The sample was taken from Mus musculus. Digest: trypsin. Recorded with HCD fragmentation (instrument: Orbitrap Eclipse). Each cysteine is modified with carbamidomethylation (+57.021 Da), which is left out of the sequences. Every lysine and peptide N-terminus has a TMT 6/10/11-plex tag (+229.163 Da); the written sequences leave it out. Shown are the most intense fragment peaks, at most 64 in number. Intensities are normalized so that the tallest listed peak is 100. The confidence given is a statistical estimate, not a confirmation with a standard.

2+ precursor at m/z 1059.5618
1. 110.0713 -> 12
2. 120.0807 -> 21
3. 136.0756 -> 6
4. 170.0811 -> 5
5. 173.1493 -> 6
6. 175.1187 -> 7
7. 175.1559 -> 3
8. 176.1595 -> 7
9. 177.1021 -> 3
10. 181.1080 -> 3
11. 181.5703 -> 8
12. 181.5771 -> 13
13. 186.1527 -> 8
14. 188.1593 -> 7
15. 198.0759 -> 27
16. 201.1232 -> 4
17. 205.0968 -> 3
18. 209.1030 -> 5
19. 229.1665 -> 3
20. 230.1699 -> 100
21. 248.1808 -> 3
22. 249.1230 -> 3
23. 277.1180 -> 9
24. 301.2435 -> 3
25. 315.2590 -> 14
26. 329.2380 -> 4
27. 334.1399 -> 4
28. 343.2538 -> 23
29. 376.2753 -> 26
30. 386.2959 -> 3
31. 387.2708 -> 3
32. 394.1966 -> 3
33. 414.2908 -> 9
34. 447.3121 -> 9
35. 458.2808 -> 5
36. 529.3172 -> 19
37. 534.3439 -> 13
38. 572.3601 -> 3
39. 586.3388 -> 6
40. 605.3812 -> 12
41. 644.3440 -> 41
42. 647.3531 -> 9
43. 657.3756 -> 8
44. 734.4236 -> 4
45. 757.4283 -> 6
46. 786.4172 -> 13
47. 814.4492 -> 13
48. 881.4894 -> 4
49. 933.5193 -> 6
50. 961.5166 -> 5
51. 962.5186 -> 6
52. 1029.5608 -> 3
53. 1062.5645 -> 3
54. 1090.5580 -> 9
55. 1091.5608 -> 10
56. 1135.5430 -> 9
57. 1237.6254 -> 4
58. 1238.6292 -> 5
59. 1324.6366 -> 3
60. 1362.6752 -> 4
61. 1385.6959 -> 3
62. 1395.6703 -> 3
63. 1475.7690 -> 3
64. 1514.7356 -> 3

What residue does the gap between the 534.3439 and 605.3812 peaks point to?
Taking the difference yields 71.0373, in agreement with alanine (A), residue mass 71.0371.

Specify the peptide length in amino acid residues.
Peptide length = 15 residues.

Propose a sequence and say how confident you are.
1. LADDLGFEFFEASAK: 0.99

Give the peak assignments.
imm(F) 120.08, tag ion 230.17, a1 315.26, internal-GFE 334.14, b1 343.25, y1 376.28, a2 386.30, b2 414.29, y2 447.31, b3 529.32, y3 534.34, y4 605.38, b4 644.34, y5 734.42, b5 757.43, b6 814.45, y6 881.49, a7 933.52, b7 961.52, b7 M+1 962.52, a8 1062.56, b8 1090.56, b8 M+1 1091.56, b9 1237.63, b9 M+1 1238.63

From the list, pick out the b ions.
b1, b2, b3, b4, b5, b6, b7, b8 and b9.